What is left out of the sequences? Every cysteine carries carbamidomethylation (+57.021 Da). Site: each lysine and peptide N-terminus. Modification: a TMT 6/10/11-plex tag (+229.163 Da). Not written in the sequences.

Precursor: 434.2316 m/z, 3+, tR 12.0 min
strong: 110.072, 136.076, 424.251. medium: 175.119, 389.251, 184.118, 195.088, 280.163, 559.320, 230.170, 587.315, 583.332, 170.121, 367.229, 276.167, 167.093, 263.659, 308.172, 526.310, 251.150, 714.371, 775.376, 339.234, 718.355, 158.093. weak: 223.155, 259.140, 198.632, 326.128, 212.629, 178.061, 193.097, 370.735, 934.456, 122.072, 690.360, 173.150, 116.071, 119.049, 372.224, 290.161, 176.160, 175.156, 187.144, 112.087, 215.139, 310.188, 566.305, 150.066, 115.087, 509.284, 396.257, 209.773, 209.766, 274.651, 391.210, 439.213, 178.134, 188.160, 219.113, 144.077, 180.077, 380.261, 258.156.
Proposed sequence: HGYMGHLTR (99%)
Modified residues: only the fixed ones | Elemental formula: C54[13C]4H90N17[15N]O14S | Theoretical neutral mass: 1299.6709 Da | Share of listed intensity explained: 82% | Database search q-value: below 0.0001 | Species: Homo sapiens
Peaks accounted for: 110.072 imm. H, 112.087 imm. R-17, 136.076 imm. Y, 158.093 y1-17, 167.093 int. GH-28, 175.119 y1, 184.118 b1^2+, 187.144 int. LT-28, 195.088 int. GH, 212.629 b2^2+, 215.139 int. LT, 223.155 int. HL-28, 230.170 intact tag, 251.150 int. HL, 258.156 y2-18, 259.140 y2-17, 263.659 y4^2+, 276.167 y2, 308.172 int. GHL, 326.128 int. MGH, 339.234 a1, 367.229 b1, 372.224 y3-17, 389.251 y3, 396.257 a2, 424.251 b2, 439.213 int. MGHL, 509.284 y4-17, 526.310 y4, 559.320 a3, 566.305 y5-17, 583.332 y5, 587.315 b3, 690.360 a4, 714.371 y6, 718.355 b4, 775.376 b5, 934.456 y8

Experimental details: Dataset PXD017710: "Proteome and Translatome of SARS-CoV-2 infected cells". The material is from Homo sapiens. Recorded for this sample: run type: fraction series; material: cells; fraction: 7. Proteolytic enzyme: trypsin. MS instrument: Q Exactive HF | fragmentation: HCD.